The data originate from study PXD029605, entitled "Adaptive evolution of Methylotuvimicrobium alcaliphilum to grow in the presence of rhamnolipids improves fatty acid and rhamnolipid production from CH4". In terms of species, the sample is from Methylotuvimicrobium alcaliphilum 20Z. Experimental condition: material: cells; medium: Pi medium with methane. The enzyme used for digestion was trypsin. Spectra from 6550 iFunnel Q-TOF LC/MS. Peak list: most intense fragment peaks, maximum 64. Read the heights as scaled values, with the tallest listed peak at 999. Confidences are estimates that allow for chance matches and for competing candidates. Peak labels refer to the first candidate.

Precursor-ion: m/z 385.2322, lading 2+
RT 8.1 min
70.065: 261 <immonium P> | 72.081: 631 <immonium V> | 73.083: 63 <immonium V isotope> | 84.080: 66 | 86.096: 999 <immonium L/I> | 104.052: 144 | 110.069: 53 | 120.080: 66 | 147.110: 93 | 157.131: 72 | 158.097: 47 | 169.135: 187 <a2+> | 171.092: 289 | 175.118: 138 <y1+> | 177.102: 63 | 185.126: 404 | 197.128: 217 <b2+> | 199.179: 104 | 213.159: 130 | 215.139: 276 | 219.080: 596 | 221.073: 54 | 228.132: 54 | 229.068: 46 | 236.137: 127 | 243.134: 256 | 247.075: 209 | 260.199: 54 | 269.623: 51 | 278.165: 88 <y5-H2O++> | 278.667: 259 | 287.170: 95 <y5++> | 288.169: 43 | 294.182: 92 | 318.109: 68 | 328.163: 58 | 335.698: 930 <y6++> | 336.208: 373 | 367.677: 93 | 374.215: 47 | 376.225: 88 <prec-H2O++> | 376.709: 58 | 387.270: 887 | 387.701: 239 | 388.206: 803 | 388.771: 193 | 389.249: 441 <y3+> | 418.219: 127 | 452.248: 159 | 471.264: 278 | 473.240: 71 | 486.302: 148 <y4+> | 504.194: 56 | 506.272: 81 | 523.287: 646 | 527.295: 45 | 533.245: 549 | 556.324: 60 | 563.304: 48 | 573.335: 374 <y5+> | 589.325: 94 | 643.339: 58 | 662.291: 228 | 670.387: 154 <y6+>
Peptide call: VPSPTIR
How sure: 0.98
Modifications: none; Monoisotopic mass: 768.4494 Da; Mass error: +0.6 ppm; Share of listed intensity explained: 35%; Cleavages seen: 5 of 6; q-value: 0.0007; From protein: Multicopper oxidase type 3 (MEALZ_2966, G4T1V8); Position in protein: 174-180; Protein's organism: Methylotuvimicrobium alcaliphilum; Observed mass: 768.450 Da; Residues the ladder does not order: T5-I6